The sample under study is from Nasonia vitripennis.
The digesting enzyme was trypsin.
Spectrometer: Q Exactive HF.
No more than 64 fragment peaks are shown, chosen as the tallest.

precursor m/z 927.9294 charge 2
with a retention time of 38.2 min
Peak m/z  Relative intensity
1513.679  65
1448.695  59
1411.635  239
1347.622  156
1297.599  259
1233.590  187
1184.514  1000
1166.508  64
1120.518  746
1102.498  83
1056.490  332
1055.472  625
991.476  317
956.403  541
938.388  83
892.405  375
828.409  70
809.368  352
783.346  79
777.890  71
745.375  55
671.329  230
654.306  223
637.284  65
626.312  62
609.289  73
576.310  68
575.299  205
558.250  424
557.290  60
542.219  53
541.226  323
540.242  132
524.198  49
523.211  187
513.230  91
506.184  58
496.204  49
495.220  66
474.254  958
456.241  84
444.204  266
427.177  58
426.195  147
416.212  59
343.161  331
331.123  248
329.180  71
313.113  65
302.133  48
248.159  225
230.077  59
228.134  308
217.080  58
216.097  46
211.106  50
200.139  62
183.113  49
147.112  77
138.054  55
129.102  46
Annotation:
| m/z | ion |
|---|---|
| 147.112 | y1 +K |
| 248.159 | y2 +T |
| 474.254 | y4 +PE |
| 575.299 | y5 +T |
| 809.368 | y7 +SM[Oxidation] |
| 956.403 | y8 +M[Oxidation] |
| 1055.472 | y9 +V |
| 1184.514 | y10 +E |
| 1297.599 | y11 +I |
| 1411.635 | y12 +N |
| 228.134 | b2 +LN |
| 343.161 | b3 +D |
| 444.204 | b4 +T |
| 558.250 | b5 +N |
| 671.329 | b6 +I |
| 129.102 | y1-H2O |
| 456.241 | y4-H2O |
| 557.290 | y5-H2O |
| 745.375 | y7-CH4SO |
| 892.405 | y8-CH4SO |
| 938.388 | y8-H2O |
| 991.476 | y9-CH4SO |
| 1120.518 | y10-CH4SO |
| 1166.508 | y10-H2O |
| 1448.695 | y13-CH4SO |
| 211.106 | b2-NH3 |
| 426.195 | b4-H2O |
| 427.177 | b4-NH3 |
| 540.242 | b5-H2O |
| 541.226 | b5-NH3 |
| 654.306 | b6-NH3 |
| 783.346 | b7-NH3 |
| 200.139 | a2 |
| 416.212 | a4 |
| 216.097 | int(TN) |
| 217.080 | int(DT) |
| 230.077 | int(ND) |
| 313.113 | int(NDT-H2O) |
| 329.180 | int(TNI) |
| 331.123 | int(NDT) |
What it could be:
* LNDTNIEVM[Oxidation]SM[Oxidation]TPETK [near certain]
Error: +3.0 ppm
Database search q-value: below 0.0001
From protein: Proteasome subunit alpha type (100114609, A0A7M7QGY6)
Location: 210-225
Species: Nasonia vitripennis
Residues whose order the peaks leave open: L1-N2, S10-M11, P13-E14